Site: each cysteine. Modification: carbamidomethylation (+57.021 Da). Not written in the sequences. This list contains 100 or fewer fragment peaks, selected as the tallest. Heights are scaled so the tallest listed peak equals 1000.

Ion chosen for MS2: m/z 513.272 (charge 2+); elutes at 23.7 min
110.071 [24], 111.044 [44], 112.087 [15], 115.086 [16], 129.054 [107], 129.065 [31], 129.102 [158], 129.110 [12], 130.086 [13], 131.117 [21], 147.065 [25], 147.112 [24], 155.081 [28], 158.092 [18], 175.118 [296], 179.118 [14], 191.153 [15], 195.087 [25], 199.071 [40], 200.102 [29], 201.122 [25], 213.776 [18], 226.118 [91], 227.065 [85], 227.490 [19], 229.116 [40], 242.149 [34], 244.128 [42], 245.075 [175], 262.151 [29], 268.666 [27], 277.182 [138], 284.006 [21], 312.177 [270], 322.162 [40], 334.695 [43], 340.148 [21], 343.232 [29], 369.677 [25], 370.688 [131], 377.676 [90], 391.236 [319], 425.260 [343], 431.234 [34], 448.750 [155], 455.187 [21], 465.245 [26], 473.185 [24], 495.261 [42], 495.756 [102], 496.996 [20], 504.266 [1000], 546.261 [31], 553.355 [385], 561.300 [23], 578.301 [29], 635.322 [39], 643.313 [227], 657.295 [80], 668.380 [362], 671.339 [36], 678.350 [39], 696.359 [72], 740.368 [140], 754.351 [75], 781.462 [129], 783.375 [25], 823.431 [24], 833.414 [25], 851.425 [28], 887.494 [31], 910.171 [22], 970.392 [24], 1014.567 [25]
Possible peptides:
#1 EDLDKLHR, 99%
Modifications: none; Chemical formula: C43H72N14O15; Intensity explained: 65%; Neutral mass: 1024.529 Da; Stretches of unproven order: none
Annotated peaks:
110.071,imm. H
112.087,imm. R-NH3
158.092,y1-NH3
175.118,y1
201.122,internal DL-CO
227.065,b2-H2O
229.116,internal DL
244.128,internal DK
245.075,b2
268.666,y4-NH3²⁺
277.182,y4²⁺
312.177,y2
334.695,y5²⁺
340.148,b3-H2O
391.236,y6²⁺
425.260,y3
448.750,y7²⁺
473.185,b4
504.266,p-H2O²⁺
553.355,y4
668.380,y5
696.359,b6-H2O
781.462,y6
823.431,a7
833.414,b7-H2O
851.425,b7

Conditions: Source organism: Homo sapiens. Digestion enzyme: trypsin. The technique used to fragment the peptides was HCD.